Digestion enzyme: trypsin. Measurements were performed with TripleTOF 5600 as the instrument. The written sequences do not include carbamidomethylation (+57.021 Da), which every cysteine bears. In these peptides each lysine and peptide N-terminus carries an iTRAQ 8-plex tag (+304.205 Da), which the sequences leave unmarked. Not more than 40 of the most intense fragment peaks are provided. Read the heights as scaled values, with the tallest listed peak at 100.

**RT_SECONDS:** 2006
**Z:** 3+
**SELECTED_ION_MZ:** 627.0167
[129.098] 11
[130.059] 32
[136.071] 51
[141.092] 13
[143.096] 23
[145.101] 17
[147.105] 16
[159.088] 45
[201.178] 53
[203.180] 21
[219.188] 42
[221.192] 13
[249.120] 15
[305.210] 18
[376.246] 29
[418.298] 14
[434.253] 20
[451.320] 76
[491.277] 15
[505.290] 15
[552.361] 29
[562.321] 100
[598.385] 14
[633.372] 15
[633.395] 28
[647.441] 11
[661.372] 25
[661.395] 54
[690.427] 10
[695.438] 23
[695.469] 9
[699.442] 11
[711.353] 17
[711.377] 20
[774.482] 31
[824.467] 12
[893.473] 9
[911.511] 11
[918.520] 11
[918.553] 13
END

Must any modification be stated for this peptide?
No.

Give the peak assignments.
m/z 305.210: whole tag
m/z 434.253: b1
m/z 451.320: y1
m/z 491.277: b2
m/z 598.385: y2
m/z 695.438: y3
m/z 711.353: b4
m/z 893.473: b6-H2O

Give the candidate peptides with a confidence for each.
EGYGLSWSPFK (prob. 99%)

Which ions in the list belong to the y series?
y1, y2 and y3.

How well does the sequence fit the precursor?
The m/z should be 627.0118 in theory, so the error is +7.7 ppm.

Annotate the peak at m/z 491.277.
For m/z 491.277, the assignment is b2: the first 2 residues (EG), charge 1+.

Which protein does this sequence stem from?
HMA domain-containing protein (Ahy_A03g016412, A0A445E352), residues 363 to 373; the same sequence is also encoded elsewhere (other genes: 1).